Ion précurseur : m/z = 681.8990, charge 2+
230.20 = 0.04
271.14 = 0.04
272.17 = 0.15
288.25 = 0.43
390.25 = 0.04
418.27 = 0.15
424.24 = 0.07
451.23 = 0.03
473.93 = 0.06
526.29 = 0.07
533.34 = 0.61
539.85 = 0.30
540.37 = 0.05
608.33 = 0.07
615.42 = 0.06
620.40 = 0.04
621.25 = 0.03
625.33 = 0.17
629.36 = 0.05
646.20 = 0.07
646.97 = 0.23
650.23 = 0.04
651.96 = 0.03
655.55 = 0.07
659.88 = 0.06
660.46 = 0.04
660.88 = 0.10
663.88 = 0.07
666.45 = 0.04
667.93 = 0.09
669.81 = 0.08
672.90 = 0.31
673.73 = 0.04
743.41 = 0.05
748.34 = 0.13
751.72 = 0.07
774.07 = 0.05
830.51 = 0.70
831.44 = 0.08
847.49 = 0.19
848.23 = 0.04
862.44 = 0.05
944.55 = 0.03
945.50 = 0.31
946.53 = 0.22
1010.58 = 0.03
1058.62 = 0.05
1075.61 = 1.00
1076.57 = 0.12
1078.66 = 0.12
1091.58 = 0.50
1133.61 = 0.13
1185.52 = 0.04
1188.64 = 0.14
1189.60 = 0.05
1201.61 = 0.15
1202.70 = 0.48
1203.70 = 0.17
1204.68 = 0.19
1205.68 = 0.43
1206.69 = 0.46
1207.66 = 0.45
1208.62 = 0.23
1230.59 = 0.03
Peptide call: [TMTpro]-LDSGAVVEIR
Confidence: 99%
Modifications: a TMTpro tag on the N-terminus; Molecular formula: C53[13C]7H104N14[15N]2O19; Matched intensity: 43%; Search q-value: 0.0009; From protein: Alanine--tRNA ligase (alaS, A0A291Q3J4); Protein positions: 521-530; Organism: Streptomyces formicae
Peak annotations:
ion	m/z
y_2-NH3	271.14
y_2	288.25
a_1	390.25
b_1	418.27
b_2	533.34
y_5	615.42
b_3	620.40
p-H2O++	672.90
y_7	743.41
b_5	748.34
y_8	830.51
y_8 13C	831.44
b_6	847.49
y_9	945.50
b_8	1075.61
b_8 13C	1076.57
b_9	1188.64
b_9 13C	1189.60

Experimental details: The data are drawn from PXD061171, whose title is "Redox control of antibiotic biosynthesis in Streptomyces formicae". Sample origin: Streptomyces formicae. Cleaved with trypsin. Fragmentation was carried out by CID, with Orbitrap Eclipse as the instrument. Expect fragment mass errors of up to 0.5 m/z.